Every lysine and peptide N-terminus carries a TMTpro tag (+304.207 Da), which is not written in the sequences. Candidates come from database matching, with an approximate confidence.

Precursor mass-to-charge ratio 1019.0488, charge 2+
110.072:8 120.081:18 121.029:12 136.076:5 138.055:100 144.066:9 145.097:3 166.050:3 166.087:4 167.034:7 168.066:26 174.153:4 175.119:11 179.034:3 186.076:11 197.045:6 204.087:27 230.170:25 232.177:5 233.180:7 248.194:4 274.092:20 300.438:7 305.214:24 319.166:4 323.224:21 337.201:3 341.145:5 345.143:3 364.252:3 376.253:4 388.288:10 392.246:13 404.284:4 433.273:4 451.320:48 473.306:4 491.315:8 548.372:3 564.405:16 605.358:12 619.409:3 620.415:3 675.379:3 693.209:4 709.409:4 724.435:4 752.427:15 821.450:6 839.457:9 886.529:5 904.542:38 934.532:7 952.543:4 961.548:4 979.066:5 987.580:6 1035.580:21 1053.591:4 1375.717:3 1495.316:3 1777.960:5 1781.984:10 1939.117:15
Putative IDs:
1. SVNFSLT(ph)PNEIK, 99%
Modified residues: phosphorylation on T7 | Formula: C76[13C]14H148N17[15N]4O29P | Calculated monoisotopic mass: 2036.0841 Da | Mass error: -0.5 ppm | Explained intensity: 39% | Protein match: Microtubule-associated protein 1B (MAP1B, P46821) | Taxon: Homo sapiens
Peak labels: 120.081 -> imm. F, 305.214 -> tag ion, 341.145 -> internal PNE, 364.252 -> a1, 392.246 -> b1, 451.320 -> y1, 473.306 -> b2-H2O, 491.315 -> b2, 564.405 -> y2, 605.358 -> b3, 724.435 -> a4, 752.427 -> b4, 821.450 -> b5-H2O, 839.457 -> b5, 886.529 -> y5-H2O, 904.542 -> y5, 934.532 -> b6-H2O, 952.543 -> b6, 987.580 -> y6-H3PO4, 1035.580 -> b7-H3PO4, 1375.717 -> b10-H3PO4

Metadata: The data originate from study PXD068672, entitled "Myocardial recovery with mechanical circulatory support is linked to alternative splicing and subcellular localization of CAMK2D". Material from Homo sapiens was analysed. SP3 digestion with Lys-C/trypsin, serial TiO2 then Fe-NTA phosphopeptide enrichment, TMTpro labelling, high-pH reversed-phase fractionation into 12 fractions, nanoLC C18 on Q Exactive HF-X, MS2 by HCD. Sample details: material: left ventricular myocardium. The protein sample was treated with trypsin for digestion. The data come from Q Exactive HF-X. Processing: isotope clusters collapsed and converted to charge 1; other peaks left as measured.